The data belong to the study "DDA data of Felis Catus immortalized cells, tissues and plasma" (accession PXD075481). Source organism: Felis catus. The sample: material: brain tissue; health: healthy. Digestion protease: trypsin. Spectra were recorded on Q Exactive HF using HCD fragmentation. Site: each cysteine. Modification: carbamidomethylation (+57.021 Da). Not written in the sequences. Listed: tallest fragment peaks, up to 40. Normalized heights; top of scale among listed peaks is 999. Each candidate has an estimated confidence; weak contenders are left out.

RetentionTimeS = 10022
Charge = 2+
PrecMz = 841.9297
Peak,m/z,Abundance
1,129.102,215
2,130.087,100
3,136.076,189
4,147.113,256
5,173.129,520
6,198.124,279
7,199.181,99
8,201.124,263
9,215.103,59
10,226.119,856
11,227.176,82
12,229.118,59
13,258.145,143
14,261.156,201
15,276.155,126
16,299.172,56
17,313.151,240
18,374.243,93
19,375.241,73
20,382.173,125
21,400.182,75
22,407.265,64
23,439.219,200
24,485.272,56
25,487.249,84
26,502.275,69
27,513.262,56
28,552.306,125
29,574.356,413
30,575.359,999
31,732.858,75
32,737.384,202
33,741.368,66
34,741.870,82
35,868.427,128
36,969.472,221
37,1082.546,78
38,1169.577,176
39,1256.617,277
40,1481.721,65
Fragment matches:
147.113: y1 +K
276.155: y2 +E
439.219: y3 +Y
552.306: y4 +L
737.384: y6 +GQ
868.427: y7 +M
969.472: y8 +T
1082.546: y9 +L
1169.577: y10 +S
1256.617: y11 +S
1481.721: y13 +PQ
741.368: y13 2+
201.124: b2 +TV
513.262: b5 +PQS
129.102: y1-H2O
130.087: y1-NH3
258.145: y2-H2O
732.858: y13-NH3 2+
173.129: a2
485.272: a5
198.124: internal PQ-CO
226.119: internal PQ
299.172: internal GQL
313.151: internal PQS
400.182: internal PQSS
136.076: Y immonium
741.870: y13 2+ iso1
Leading candidate: TVPQSSLTMGQLYEK selected as M+1
Confidence: high, 90%
Calculated monoisotopic mass: 1680.8393 Da; Matched intensity: 68%; Backbone bonds with an ion: 11 of 14; Precursor neutral mass: 1681.845 Da (M+1 peak)